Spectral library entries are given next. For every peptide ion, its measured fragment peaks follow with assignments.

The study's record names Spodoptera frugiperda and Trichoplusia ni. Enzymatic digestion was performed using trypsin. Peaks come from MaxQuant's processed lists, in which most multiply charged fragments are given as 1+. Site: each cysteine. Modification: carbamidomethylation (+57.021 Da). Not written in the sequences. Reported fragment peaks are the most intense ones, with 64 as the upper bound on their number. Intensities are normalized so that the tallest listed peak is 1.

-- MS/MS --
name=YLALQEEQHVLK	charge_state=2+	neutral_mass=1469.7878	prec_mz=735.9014
       m/e  Rel. Int. Annotation
   129.102      0.064     y1-H2O
   136.076      0.701 immonium Y
   147.113      0.113         y1
   159.092      0.089
   166.062      0.124
   175.120      0.187
   220.108      0.142
   237.135      0.398     int HV
   242.151      0.091     int LQ
   247.440      0.080
   248.161      0.090
   249.160      0.977         a2
   249.917      0.088
   260.197      0.168         y2
   277.154      0.978         b2
   318.187      0.086
   335.424      0.082
   348.194      0.588         b3
   365.190      0.126
   407.207      0.107
   496.325      0.136         y4
   535.266      0.129
   616.254      0.088
   624.378      0.151         y5
   693.346      0.128
   693.666      0.159
   836.400      0.142
   864.427      0.145
   882.469      0.627         y7
   975.478      0.096         b8
   993.503      0.299     y8-NH3
  1010.523      0.612         y8
  1123.615      0.506         y9
  1134.486      0.122
  1194.643      1.000        y10
Conf.: high, 99%

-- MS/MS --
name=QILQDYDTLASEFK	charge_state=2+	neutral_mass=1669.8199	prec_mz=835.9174
       m/e  Rel. Int. Annotation
   127.313      0.065
   129.011      0.050
   129.066      0.069
   130.086      0.069     y1-NH3
   130.601      0.052
   136.076      0.073 immonium Y
   195.083      0.060
   196.144      0.292
   197.129      0.270
   214.155      1.000         a2
   224.140      0.116     b2-H2O
   242.150      0.611         b2
   261.950      0.063
   294.181      0.358         y2
   338.206      0.071     b3-NH3
   355.237      0.210         b3
   510.259      0.268         y4
   513.444      0.081
   580.306      0.086     b5-H2O
   581.295      0.302         y5
   694.378      0.116         y6
   795.429      0.271         y7
   826.922      0.096 precursor-H2O^2+
   910.447      0.116         y8
  1073.523      0.403         y9
  1188.538      0.491        y10
  1189.556      0.239
  1299.580      0.424    y11-NH3
  1316.606      0.414        y11
  1429.687      0.681        y12
  1431.686      0.103
  1653.803      0.202
Conf.: high, 99%

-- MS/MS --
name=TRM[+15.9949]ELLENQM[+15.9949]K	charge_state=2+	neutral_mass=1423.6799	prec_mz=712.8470
       m/e  Rel. Int. Annotation
   129.102      0.024     y1-H2O
   147.113      0.018         y1
   178.210      0.034
   197.102      0.010
   212.139      0.010
   230.150      0.053   y2-CH4SO
   232.748      0.011
   241.130      0.011     b2-NH3
   243.109      0.016
   276.138      0.013     y2-H2O
   294.148      0.073         y2
   341.182      0.020
   355.510      0.012
   405.188      0.014         b3
   455.215      0.015
   470.240      0.014   b4-CH4SO
   472.255      0.017   y4-CH4SO
   534.242      0.022         b4
   536.251      0.019         y4
   566.280      0.025      b9^2+
   605.830      0.020
   638.326      0.016
   645.810      0.016
   647.318      0.042         b5
   663.328      0.019
   665.294      0.016         y5
   672.339      0.081
   696.394      0.040
   703.852      0.013 precursor-H2O^2+
   704.341      0.042 precursor-NH3^2+
   760.407      0.082         b6
   797.452      0.019
   825.446      0.082   b7-CH4SO
   889.444      0.115         b7
   890.435      0.039
   939.489      0.096   b8-CH4SO
  1003.493      0.106         b8
  1039.550      0.058
  1067.544      0.134   b9-CH4SO
  1103.552      0.023         a9
  1131.550      0.065         b9
  1150.578      0.021
  1214.591      0.016  b10-CH4SO
  1279.672      0.111
  1296.690      0.641
  1360.692      1.000
  1425.674      0.255
Conf.: high, 99%